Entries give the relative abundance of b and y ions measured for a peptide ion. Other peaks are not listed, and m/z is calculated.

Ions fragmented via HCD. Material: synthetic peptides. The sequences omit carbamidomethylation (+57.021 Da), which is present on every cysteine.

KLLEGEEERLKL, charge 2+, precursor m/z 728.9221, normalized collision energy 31
242.186	18	b_2
355.270	11	b_3
484.313	11	b_4
529.382	12	y_4
542.785	8	b_9^2+
599.327	8	b_10^2+
608.333	26	y_10^2+
658.425	11	y_5
663.375	50	b_11^2+
664.875	22	y_11^2+
787.467	15	y_6
916.510	11	y_7
928.462	8	b_8
973.531	100	y_8
1084.563	29	b_9
1102.574	89	y_9
1197.647	13	b_10
1215.658	89	y_10
1328.742	39	y_11

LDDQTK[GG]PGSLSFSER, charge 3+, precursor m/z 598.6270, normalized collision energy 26
175.119	6	y_1
229.118	21	b_2
269.635	2	y_4^2+
313.151	4	y_5^2+
344.145	10	b_3
391.194	19	y_3
408.198	3	b_6^2+
472.204	7	b_4
490.246	89	y_9^2+
528.751	3	b_9^2+
538.262	30	y_4
573.251	14	b_5
585.293	8	b_10^2+
611.315	20	y_10^2+
625.294	81	y_5
661.839	11	y_11^2+
725.868	3	y_12^2+
738.378	20	y_6
783.381	22	y_13^2+
815.389	28	b_6
825.410	13	y_7
840.895	14	y_14^2+
882.432	22	y_8
979.484	100	y_9
1056.496	5	b_9
1169.580	2	b_10

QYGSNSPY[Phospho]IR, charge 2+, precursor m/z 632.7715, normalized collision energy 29
175.119	12	y_1
288.203	4	y_2
292.129	13	b_2
349.151	11	b_3
358.162	1	y_5^2+
415.184	2	y_6^2+
531.233	9	y_3
550.226	1	b_5
568.742	5	y_9^2+
628.285	100	y_4
715.317	66	y_5
829.360	28	y_6
916.392	15	y_7
973.414	83	y_8
1136.477	9	y_9

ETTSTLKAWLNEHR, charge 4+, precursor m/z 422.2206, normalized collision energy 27
156.593	7	y_2^2+
175.119	33	y_1
231.098	10	b_2
278.135	14	y_4^2+
312.178	40	y_2
334.677	21	y_5^2+
351.858	12	y_8^3+
381.206	12	b_7^2+
389.552	14	y_9^3+
423.235	52	y_10^3+
427.717	17	y_6^2+
441.220	29	y_3
452.246	57	y_11^3+
463.236	33	y_7^2+
485.928	36	y_12^3+
527.283	62	y_8^2+
555.263	100	y_4
583.825	52	y_9^2+
634.349	45	y_10^2+
668.347	38	y_5
677.865	55	y_11^2+
728.389	10	y_12^2+
854.427	19	y_6
925.464	26	y_7

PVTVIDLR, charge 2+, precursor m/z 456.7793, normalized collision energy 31
175.119	11	y_1
197.128	28	b_2
288.203	76	y_2
298.176	12	b_3
397.245	4	b_4
403.230	5	y_3
516.314	11	y_4
615.382	14	y_5
625.356	1	b_6
716.430	100	y_6
815.499	27	y_7

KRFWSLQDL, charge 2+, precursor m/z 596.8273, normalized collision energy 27
132.102	9	y_1
247.129	20	y_2
285.203	5	b_2
353.195	1	b_5^2+
375.187	12	y_3
409.737	8	b_6^2+
432.272	3	b_3
473.767	24	b_7^2+
531.280	100	b_8^2+
575.304	2	y_5
618.351	16	b_4
705.383	7	b_5
818.467	37	b_6
908.451	1	y_7
946.526	30	b_7
1061.553	11	b_8
1064.552	4	y_8

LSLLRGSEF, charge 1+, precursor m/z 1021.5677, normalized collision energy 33
201.123	18	b_2
295.129	7	y_2
314.207	45	b_3
427.292	10	b_4
583.393	98	b_5
595.283	19	y_5
708.367	13	y_6
727.446	11	b_7
821.452	14	y_7
856.489	100	b_8
908.484	11	y_8

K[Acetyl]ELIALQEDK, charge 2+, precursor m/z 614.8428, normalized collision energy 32
147.113	6	y_1
262.140	14	y_2
300.155	86	b_2
391.182	14	y_3
413.239	65	b_3
484.277	5	b_8^2+
519.241	21	y_4
526.324	8	b_4
597.361	8	b_5
632.325	30	y_5
703.362	88	y_6
710.445	2	b_6
816.446	64	y_7
929.530	100	y_8
1058.573	28	y_9